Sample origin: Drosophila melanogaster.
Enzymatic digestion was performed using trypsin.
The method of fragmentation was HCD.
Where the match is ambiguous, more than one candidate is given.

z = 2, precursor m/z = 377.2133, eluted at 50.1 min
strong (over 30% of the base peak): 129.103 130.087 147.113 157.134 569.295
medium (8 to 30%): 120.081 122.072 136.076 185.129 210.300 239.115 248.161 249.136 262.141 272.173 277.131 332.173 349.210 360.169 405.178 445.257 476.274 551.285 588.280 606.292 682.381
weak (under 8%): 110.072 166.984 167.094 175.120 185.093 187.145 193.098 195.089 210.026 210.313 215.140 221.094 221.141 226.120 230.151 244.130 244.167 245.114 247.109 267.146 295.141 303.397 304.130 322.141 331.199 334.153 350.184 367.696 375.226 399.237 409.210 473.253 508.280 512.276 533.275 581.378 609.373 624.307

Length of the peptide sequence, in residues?
Residues: 7.

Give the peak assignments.
y1 (147.113) | y2 (248.161) | y3 (349.210) | y4 (512.276) | y5 (569.295) | y6 (682.381) | b2 (185.129) | y1-H2O (129.103) | y1-NH3 (130.087) | y2-H2O (230.151) | y3-H2O (331.199) | y5-H2O (551.285) | a2 (157.134) | GY-CO internal (193.098) | GY internal (221.094) | GYT-H2O internal (304.130) | GYT internal (322.141) | imm Y (136.076)

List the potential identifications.
1) ALGYTTK: confident

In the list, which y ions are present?
y1, y2, y3, y4, y5 and y6.